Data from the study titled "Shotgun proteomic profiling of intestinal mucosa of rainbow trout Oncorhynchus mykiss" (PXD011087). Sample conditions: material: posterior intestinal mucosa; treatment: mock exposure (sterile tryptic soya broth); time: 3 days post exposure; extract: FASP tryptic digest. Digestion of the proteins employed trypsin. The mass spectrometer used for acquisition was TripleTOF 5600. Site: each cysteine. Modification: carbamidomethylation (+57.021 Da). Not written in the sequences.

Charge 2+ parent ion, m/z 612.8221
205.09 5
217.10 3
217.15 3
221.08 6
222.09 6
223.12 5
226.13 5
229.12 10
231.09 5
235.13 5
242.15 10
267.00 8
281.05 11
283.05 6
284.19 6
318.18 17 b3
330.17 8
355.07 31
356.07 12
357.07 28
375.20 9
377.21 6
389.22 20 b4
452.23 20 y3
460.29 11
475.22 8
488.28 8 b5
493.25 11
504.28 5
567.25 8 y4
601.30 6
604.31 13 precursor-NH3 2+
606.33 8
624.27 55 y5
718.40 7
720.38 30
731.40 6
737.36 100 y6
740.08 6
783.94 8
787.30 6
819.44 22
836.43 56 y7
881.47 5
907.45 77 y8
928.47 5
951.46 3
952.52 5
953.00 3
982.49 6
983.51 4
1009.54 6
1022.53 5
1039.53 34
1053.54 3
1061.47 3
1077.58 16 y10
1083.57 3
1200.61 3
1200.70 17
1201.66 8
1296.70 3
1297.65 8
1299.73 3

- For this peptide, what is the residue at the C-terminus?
  That is arginine (R).

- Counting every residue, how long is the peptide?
  It has 11 residues.

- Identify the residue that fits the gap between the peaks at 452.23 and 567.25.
  The spacing comes out at 115.02. That corresponds to aspartate (D), residue mass 115.03.

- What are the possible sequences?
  {"FGIAVLGDYNR": "firm, 99%"}

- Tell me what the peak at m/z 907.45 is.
  The ion y8 accounts for m/z 907.45: the last 8 residues (AVLGDYNR), charge 1+.